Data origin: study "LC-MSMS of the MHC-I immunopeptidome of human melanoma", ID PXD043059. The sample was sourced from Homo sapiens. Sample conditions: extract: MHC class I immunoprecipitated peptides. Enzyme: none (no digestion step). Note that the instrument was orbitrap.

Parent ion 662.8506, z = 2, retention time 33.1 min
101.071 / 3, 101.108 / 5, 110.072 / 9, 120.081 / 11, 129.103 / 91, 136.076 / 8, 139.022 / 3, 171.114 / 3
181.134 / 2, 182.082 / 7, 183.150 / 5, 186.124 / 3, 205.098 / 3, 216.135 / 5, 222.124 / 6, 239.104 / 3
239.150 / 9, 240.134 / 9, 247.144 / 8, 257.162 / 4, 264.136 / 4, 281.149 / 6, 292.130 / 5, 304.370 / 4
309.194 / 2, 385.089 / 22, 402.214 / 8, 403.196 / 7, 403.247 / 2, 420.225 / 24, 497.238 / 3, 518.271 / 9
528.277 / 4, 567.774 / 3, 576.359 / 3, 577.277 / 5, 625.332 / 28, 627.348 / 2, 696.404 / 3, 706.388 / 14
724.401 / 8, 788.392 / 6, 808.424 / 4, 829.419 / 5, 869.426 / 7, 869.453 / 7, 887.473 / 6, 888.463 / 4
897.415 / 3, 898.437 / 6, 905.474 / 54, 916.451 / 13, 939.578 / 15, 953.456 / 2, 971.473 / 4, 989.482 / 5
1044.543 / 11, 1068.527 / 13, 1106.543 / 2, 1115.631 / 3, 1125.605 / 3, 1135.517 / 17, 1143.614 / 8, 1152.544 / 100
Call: KQYPPNTSKVY
Posterior probability: 0.99
Also possible: none
PTMs: none | Elemental formula: C61H93N15O18 | Calculated mass: 1323.6823 Da | Precursor mass error: +3.3 ppm | Explained intensity: 39% | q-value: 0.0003 | Organism: Homo sapiens | Measured neutral mass: 1323.687 Da
Fragment annotation: {"182.082": "y1", "281.149": "y2", "808.424": "y7", "905.474": "y8", "1068.527": "y9", "257.162": "b2", "420.225": "b3", "829.419": "b7", "916.451": "b8", "1044.543": "b9", "1143.614": "b10", "887.473": "y8-H2O", "888.463": "y8-NH3", "239.150": "b2-H2O", "240.134": "b2-NH3", "402.214": "b3-H2O", "403.196": "b3-NH3", "898.437": "b8-H2O", "1125.605": "b10-H2O", "101.108": "a1", "497.238": "int(PPNTS)", "528.277": "int(PNTSK)", "625.332": "int(PPNTSK)", "627.348": "int(PNTSKV)", "101.071": "Imm-Q", "136.076": "Imm-Y"}